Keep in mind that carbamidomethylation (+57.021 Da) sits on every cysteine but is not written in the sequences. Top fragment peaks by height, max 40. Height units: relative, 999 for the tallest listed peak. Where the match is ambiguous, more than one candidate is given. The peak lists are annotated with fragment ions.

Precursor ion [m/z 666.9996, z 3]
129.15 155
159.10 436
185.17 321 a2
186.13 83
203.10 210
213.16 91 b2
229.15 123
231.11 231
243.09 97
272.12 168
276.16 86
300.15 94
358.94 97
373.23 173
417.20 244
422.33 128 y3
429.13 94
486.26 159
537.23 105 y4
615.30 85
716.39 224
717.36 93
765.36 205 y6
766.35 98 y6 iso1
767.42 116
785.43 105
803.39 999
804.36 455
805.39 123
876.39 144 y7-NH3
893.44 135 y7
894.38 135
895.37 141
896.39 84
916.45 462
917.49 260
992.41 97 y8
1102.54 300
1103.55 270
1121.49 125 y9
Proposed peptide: LVNQM[+15.9949]FEEVQDLDFKK - fairly high
Modifications: oxidation on M5 | Intensity explained: 19% | Bonds covered: 7 of 15 | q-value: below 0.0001 | Source protein: Uncharacterized protein (Tery_2343, Q112L1) | Taxon: Trichodesmium erythraeum | Observed mass: 1997.977 Da

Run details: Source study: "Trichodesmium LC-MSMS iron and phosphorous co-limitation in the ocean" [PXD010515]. The origin of the sample is Trichodesmium erythraeum IMS101. The sample was digested using trypsin. Measurements were performed with Orbitrap Fusion as the instrument. The fragment scans are low resolution (about ±0.5 m/z).